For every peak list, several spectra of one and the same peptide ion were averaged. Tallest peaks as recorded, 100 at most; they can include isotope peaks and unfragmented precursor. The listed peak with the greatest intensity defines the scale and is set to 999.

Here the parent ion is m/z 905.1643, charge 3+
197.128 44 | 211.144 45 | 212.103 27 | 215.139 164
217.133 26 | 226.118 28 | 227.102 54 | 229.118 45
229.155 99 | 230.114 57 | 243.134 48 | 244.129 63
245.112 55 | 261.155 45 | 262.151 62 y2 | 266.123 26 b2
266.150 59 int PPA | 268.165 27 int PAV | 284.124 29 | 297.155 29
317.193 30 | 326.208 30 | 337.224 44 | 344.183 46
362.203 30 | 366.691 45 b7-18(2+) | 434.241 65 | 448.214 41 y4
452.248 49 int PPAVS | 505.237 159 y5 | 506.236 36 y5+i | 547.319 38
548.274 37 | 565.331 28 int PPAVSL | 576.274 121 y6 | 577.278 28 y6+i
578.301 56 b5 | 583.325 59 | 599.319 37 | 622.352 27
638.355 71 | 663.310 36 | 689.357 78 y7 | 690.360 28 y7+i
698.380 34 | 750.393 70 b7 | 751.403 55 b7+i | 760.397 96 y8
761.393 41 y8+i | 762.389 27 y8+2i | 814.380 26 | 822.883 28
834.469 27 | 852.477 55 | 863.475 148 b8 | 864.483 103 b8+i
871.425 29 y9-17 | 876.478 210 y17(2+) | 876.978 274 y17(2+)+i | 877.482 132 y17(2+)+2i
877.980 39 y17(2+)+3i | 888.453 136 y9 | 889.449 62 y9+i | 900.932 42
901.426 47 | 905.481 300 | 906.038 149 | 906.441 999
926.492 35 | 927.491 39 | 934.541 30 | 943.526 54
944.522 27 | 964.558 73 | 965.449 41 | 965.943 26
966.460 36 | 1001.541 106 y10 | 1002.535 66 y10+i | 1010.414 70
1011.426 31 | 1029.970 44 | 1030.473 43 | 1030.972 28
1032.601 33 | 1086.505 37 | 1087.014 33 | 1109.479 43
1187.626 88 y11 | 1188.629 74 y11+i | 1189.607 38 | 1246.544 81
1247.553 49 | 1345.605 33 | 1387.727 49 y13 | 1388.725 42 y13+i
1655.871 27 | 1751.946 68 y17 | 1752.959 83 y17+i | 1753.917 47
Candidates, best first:
1) HQVNVTALVPPAVSLWLQALAGGESR | 0.99
Modified residues: none | Calculated mass: 2712.4711 Da | Bonds covered: 15 of 25

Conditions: Derived from Escherichia coli. Fragmentation mode: HCD.